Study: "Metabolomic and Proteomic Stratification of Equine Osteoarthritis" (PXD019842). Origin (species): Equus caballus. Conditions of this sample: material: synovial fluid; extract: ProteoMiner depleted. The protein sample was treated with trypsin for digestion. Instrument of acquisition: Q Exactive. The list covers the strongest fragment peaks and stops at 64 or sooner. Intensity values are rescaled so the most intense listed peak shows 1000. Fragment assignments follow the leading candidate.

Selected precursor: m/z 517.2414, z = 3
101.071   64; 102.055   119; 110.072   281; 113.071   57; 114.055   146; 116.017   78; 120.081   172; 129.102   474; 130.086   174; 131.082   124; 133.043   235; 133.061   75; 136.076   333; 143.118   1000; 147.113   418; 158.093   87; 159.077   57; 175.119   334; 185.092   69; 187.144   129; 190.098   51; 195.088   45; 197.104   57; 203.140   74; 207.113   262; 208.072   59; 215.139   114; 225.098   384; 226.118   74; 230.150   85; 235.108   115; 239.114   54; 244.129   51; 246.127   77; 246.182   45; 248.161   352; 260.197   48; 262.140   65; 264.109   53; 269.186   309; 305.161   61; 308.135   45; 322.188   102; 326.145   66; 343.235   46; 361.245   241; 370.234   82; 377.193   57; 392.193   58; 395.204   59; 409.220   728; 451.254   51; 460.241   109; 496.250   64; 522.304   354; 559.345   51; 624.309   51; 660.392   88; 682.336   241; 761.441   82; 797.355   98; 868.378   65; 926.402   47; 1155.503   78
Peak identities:
- y(1)+ +R, 175.119
- y(2)+ +F, 322.188
- y(3)+ +S, 409.220
- y(4)+ +L, 522.304
- y(5)+ +C[Carbamidomethyl], 682.336
- y(6)+ +D, 797.355
- y(7)+ +E, 926.402
- y(9)+ +TQ, 1155.503
- b(3)+ +[Carbamidomethyl]-ISH, 395.204
- b(4)+ +T, 496.250
- b(5)+ +Q, 624.309
- b(7)+ +ED, 868.378
- y(1)-NH3+, 158.093
- y(2)-NH3+, 305.161
- y(3)-NH3+, 392.193
- b(3)-H2O+, 377.193
- a(1)+, 143.118
- a(2)+, 230.150
- internal-SH-CO, 197.104
- internal-SF-CO, 207.113
- internal-SH, 225.098
- internal-SF, 235.108
- internal-HT, 239.114
- internal-SHT-H2O, 308.135
- internal-SHT, 326.145
- imm(Q), 101.071
- imm(E), 102.055
- imm(H), 110.072
- imm(F), 120.081
- imm(C(cam)), 133.043
Call: [Carbamidomethyl]-ISHTQEDC[Carbamidomethyl]LSFR
Reliability: 0.45
Next best: ISH[Carbamidomethyl]TQEDC[Carbamidomethyl]LSFR 0.25
The doubt is over which residue is modified.